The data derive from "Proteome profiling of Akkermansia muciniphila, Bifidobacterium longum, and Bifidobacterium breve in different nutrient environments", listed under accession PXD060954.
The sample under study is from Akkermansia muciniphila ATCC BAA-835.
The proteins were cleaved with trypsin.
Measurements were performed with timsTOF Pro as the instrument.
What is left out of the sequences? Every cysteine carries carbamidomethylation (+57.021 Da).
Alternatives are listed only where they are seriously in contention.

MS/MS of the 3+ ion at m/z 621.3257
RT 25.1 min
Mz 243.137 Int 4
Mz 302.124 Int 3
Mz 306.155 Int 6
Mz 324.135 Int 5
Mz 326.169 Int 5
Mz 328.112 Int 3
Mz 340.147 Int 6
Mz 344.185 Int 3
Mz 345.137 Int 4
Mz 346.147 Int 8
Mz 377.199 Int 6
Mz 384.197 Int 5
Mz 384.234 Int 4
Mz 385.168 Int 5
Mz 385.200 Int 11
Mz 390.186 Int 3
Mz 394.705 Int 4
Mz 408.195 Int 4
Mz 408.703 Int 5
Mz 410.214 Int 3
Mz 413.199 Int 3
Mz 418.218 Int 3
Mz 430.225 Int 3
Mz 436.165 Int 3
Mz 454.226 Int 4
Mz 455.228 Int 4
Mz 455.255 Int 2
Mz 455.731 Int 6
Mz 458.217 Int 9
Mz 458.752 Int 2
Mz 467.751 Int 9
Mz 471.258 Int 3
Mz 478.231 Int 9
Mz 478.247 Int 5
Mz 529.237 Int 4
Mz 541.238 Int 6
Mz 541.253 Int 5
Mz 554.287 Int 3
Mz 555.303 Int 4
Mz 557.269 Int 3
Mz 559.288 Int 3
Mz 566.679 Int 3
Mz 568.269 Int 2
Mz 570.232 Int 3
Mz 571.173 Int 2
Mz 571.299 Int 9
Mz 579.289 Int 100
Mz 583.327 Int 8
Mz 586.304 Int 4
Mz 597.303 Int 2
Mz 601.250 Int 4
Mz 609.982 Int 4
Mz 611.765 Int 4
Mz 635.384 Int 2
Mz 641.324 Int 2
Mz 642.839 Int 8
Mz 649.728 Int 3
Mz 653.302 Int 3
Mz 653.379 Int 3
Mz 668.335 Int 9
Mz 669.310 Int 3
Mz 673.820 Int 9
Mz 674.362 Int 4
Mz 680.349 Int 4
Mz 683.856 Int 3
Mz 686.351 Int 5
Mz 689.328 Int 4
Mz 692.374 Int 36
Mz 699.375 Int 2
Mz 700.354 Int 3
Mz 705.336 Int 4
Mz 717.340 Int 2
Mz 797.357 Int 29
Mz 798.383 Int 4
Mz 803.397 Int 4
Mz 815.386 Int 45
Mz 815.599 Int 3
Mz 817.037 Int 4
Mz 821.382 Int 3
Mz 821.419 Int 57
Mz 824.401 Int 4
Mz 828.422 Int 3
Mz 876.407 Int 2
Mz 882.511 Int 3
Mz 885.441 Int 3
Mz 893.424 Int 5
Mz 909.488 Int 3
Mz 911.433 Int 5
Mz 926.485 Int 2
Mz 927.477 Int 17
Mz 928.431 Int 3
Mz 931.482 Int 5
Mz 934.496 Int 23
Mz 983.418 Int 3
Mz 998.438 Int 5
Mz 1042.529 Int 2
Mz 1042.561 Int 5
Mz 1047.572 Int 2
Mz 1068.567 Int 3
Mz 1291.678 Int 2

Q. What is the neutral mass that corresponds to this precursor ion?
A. Multiplying (m/z − 1.00728) by 3 gives a neutral mass of 1860.955 Da.

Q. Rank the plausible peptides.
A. QTQITNELLEITTAMR
Probability: 0.99
Other possibilities: none in contention

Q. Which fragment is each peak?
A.
y2+: 306.155
y3+: 377.199
y4+: 478.247
y5+: 579.289
y6+: 692.374
y7+: 821.419
y8+: 934.496
y8++: 467.751
y9+: 1047.572
b4+: 471.258
b6+: 686.351
b7+: 815.386
y6-H2O+: 674.362
y7-H2O+: 803.397
y8-H2O++: 458.752
b4-NH3+: 454.226
b5-H2O+: 554.287
b6-H2O+: 668.335
b6-NH3+: 669.310
b8-NH3+: 911.433
precursor++: 931.482
internal TNE: 345.137